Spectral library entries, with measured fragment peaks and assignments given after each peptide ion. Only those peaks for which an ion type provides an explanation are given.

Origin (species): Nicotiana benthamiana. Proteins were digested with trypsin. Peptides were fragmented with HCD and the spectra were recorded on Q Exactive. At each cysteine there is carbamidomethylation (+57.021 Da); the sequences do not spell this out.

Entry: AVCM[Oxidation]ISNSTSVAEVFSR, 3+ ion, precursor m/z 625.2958
171.113 <20> [b2] 175.119 <16> [y1] 262.151 <16> [y2] 331.143 <8> [b3] 409.218 <22> [y3]
478.181 <8> [b4] 508.287 <38> [y4] 591.262 <18> [b5] 637.329 <46> [y5] 708.366 <100> [y6]
894.465 <41> [y8] 995.505 <7> [y9]
Estimated confidence: 99%

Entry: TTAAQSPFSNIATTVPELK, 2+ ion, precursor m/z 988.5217
185.092 <16> [b2-H2O] 256.130 <30> [b3-H2O] 260.197 <23> [y2] 271.140 <11> [internal AAQ] 274.140 <25> [b3]
345.176 <13> [b4] 389.241 <12> [y3] 486.293 <100> [y4] 542.265 <10> [b6-H2O] 560.277 <20> [b6]
585.361 <12> [y5] 686.417 <11> [y6] 787.454 <13> [y7] 858.498 <20> [y8] 1172.661 <14> [y11]
1319.714 <12> [y12] 1416.763 <84> [y13] 1503.786 <48> [y14]
Estimated confidence: 99%

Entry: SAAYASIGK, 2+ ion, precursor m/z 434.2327
159.076 <100> [b2] 186.122 <9> [y2-H2O] 204.134 <36> [y2] 230.113 <19> [b3] 306.146 <9> [internal AAY]
317.217 <19> [y3] 319.683 <14> [y6²⁺] 322.141 <13> [internal YAS] 375.167 <18> [b4-H2O] 393.175 <15> [b4]
404.250 <24> [y4] 475.285 <45> [y5] 638.354 <81> [y6] 709.387 <83> [y7]
Estimated confidence: 99%